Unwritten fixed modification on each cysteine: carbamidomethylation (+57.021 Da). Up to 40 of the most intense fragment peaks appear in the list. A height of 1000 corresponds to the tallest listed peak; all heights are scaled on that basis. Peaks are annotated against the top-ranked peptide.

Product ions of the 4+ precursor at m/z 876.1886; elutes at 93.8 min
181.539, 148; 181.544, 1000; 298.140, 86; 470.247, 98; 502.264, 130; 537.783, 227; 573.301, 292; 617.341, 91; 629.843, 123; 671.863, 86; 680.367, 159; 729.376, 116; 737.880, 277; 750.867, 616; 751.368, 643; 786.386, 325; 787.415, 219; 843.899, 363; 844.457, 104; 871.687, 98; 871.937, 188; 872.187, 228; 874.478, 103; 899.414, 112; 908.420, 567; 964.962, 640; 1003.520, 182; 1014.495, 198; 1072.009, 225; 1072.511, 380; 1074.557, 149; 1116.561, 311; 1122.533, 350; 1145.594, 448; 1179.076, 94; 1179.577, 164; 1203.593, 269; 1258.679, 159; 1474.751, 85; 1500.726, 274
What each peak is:
* 470.25 = y(4)
* 1116.56 = y(9)
* 1203.59 = y(10) +S
* 1500.73 = y(13) +PAE
* 750.87 = y(13)^2
* 786.39 = y(14)^2 +A
* 843.90 = y(15)^2 +D
* 908.42 = y(16)^2 +E
* 964.96 = y(17)^2 +L
* 1014.50 = y(18)^2 +V
* 1072.01 = y(19)^2 +D
* 1122.53 = y(20)^2 +T
* 1179.08 = y(21)^2 +L
* 617.34 = b(5)
* 874.48 = b(8) +GSL
* 1003.52 = b(9) +E
* 502.26 = b(9)^2
* 1074.56 = b(10) +A
* 537.78 = b(10)^2
* 1145.59 = b(11) +A
* 573.30 = b(11)^2
* 1258.68 = b(12) +L
* 629.84 = b(12)^2
* 680.37 = b(13)^2 +T
* 1474.75 = b(14) +D
* 737.88 = b(14)^2
* 787.42 = b(15)^2 +V
* 899.41 = y(16)-H2O^2
* 871.69 = precursor-H2O^4
* 871.94 = precursor-NH3^4
* 298.14 = internal PAE
* 751.37 = y(13)^2 iso1
* 872.19 = precursor-NH3^4 iso1
* 1072.51 = y(19)^2 iso1
* 1179.58 = y(21)^2 iso1
Best match: FREIAGSLEAALTDVLEDAPAESPYCLLASHR (prob. 0.99)
Formula: C153H241N41O51S
Calculated monoisotopic mass: 3500.7246 Da
Precursor error: +0.2 ppm
Matched intensity: 86%
From protein: Conserved oligomeric Golgi complex subunit 2 (COG2, Q14746)
Organism: Homo sapiens
Measured neutral mass: 3500.725 Da
Residues the ladder does not order: F1-A5, G6-L8, P20-E22, P24-L28, A29-R32

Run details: Sample: Homo sapiens. Conditions of this sample: strain: HCT116; material: cells; genotype: RPN11 biotin-TEV tagged knock-in; treatment: in situ SDA UV crosslinking. Protease used: trypsin. The instrument was Orbitrap Eclipse.